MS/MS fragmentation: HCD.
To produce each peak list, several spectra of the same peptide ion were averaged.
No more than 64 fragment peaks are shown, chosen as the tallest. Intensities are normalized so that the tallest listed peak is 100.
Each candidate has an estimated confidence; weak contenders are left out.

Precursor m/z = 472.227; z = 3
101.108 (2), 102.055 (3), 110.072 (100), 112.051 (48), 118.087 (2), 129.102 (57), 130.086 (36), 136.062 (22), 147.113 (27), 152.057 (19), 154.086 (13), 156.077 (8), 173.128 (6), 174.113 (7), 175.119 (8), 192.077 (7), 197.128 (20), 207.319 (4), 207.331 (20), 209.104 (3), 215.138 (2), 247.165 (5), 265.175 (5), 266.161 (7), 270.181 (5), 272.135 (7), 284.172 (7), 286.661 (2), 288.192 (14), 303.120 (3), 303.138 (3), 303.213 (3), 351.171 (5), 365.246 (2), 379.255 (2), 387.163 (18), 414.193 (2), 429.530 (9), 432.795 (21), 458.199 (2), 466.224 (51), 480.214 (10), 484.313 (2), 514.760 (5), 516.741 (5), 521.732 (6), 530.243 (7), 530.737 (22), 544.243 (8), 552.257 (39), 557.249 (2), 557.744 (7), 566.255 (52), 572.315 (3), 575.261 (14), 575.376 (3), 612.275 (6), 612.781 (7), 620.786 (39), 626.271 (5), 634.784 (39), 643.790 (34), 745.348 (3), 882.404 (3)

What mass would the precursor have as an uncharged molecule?
(m/z − 1.00728) × 3 = 1413.659 Da.

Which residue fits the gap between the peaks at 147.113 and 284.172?
The two peaks differ by 137.059; this matches histidine (H), residue mass 137.059.

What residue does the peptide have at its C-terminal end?
Lysine, i.e. K.

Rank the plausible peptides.
RDDASREETAHK (confidence 99%)

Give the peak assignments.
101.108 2 imm(K)
102.055 3 imm(E)
110.072 100 imm(H)
112.051 48 ?
118.087 2 ?
129.102 57 y1-H2O
130.086 36 y1-NH3
136.062 22 ?
147.113 27 y1
152.057 19 ?
154.086 13 ?
156.077 8 ?
173.128 6 ?
174.113 7 ?
175.119 8 ?
192.077 7 ?
197.128 20 ?
207.319 4 ?
207.331 20 ?
209.104 3 int(AH)
215.138 2 ?
247.165 5 ?
265.175 5 ?
266.161 7 y2-H2O
270.181 5 ?
272.135 7 b2
284.172 7 y2
286.661 2 ?
288.192 14 ?
303.120 3 ?
303.138 3 ?
303.213 3 ?
351.171 5 b6^2
365.246 2 ?
379.255 2 ?
387.163 18 b3
414.193 2 ?
429.530 9 ?
432.795 21 ?
458.199 2 b4
466.224 51 prec-H2O^3
480.214 10 b8^2
484.313 2 ?
514.760 5 y9^2
516.741 5 ?
521.732 6 b9-H2O^2
530.243 7 ?
530.737 22 b9^2
544.243 8 ?
552.257 39 ?
557.249 2 b10-H2O^2
557.744 7 b10-NH3^2
566.255 52 b10^2
572.315 3 ?
575.261 14 ?
575.376 3 ?
612.275 6 ?
612.781 7 ?
620.786 39 y11-H2O^2
626.271 5 b11-NH3^2
634.784 39 b11^2
643.790 34 ?
745.348 3 ?
882.404 3 ?

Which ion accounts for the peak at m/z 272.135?
Ion b2 is the peak at m/z 272.135: the first 2 residues (RD), charge 1+.

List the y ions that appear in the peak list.
y1, y2 and y9.

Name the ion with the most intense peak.
That peak, m/z 110.072, is imm(H): the immonium ion of histidine.